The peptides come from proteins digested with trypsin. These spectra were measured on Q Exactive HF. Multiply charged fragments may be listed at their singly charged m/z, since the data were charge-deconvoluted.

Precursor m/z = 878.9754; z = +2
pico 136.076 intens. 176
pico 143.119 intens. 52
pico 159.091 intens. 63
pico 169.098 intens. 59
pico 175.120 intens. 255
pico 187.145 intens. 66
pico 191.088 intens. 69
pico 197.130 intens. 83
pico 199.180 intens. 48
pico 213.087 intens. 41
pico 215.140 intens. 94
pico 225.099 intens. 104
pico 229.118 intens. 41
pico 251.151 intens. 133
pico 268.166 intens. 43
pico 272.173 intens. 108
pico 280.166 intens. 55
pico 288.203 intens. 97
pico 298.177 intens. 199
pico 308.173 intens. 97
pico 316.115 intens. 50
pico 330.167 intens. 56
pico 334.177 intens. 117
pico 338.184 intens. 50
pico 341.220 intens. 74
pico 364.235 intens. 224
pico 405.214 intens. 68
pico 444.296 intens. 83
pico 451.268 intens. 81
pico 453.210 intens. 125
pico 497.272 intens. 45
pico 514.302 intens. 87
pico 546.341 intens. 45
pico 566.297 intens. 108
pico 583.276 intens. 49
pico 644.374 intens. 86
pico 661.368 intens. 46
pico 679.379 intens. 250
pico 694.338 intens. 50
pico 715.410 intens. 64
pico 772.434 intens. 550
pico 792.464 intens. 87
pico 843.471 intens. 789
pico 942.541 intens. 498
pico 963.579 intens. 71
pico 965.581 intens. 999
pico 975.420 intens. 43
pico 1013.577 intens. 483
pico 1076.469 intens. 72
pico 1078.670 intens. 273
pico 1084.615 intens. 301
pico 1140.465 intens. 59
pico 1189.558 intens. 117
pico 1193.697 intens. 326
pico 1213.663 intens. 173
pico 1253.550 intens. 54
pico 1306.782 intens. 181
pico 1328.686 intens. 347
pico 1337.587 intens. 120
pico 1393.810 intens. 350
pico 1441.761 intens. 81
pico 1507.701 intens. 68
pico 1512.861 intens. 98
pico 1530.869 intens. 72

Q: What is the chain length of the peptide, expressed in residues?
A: It contains 18 residues.

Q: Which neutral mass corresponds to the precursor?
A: With 1.00728 as the proton mass, (m/z − 1.00728) × 2 = 1755.936 Da.

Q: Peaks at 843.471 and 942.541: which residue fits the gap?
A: Measured gap 99.070 versus residue mass 99.068: a match to valine (V).

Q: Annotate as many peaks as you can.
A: y1 +R at 175.120 | y4 +AVV at 444.296 | y6 +AE at 644.374 | y7 +A at 715.410 | y8 +G at 772.434 | y9 +A at 843.471 | y10 +V at 942.541 | y11 +A at 1013.577 | y12 +A at 1084.615 | y13 +E at 1213.663 | y14 +D at 1328.686 | y15 +L at 1441.761 | b2 +LT at 215.140 | b2-H2O at 197.130 | b3-H2O at 298.177 | a2 at 187.145 | internal-LD at 229.118 | internal-DEA at 316.115 | internal-TLD at 330.167

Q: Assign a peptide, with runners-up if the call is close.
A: LTTLDEAAVAGAAEAVVR [high]

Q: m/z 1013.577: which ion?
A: For m/z 1013.577, the assignment is y11: the last 11 residues (AVAGAAEAVVR), charge 1+.

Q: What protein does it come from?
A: Atrazine chlorohydrolase (atzA, A0ABY3ZB80), residues 423 to 440.

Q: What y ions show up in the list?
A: y1, y4, y6, y7, y8, y9, y10, y11, y12, y13, y14 and y15.

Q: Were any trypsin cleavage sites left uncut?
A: None.